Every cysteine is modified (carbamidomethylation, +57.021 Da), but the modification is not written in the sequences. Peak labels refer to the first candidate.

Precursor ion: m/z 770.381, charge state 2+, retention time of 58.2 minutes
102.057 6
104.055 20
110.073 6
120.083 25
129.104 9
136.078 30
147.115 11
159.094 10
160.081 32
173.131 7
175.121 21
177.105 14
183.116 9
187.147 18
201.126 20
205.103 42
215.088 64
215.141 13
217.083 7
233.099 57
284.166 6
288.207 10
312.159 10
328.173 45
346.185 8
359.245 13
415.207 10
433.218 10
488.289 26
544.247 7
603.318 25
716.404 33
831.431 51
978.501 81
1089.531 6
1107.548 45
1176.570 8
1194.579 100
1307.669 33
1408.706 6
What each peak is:
y1	175.12
y2	288.21
y3	359.25
y4	488.29
y5	603.32
y6	716.40
y7	831.43
y8	978.50
y9	1107.55
y10	1194.58
y11	1307.67
y12	1408.71
b2	233.10
b3	346.19
b4	433.22
y9-H2O	1089.53
y10-H2O	1176.57
b2-H2O	215.09
b3-H2O	328.17
b4-H2O	415.21
b5-H2O	544.25
a2	205.10
int(LS-CO)	173.13
int(LS-H2O)	183.12
int(TL-CO)	187.15
int(LS)	201.13
int(TL)	215.14
int(SE)	217.08
immonium E	102.06
immonium M	104.06
immonium F	120.08
Peptide: MTLSEFDLDEALR
Confidence: very high
Lower-ranked matches: -
Modified residues: none; Theoretical neutral mass: 1538.7287 Da; Matched intensity: 87%; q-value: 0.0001; Protein: histidine kinase (kdpD, A0A1D2KNF9); Location: 90-102; Measured neutral mass: 1538.747 Da

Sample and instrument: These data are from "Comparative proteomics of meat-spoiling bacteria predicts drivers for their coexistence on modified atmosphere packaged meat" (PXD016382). Recorded for this sample: material: bacterial cells; medium: meat simulation medium; time: exponential growth phase. Protease used: trypsin. MS/MS on Q Exactive HF-X, fragmentation by HCD.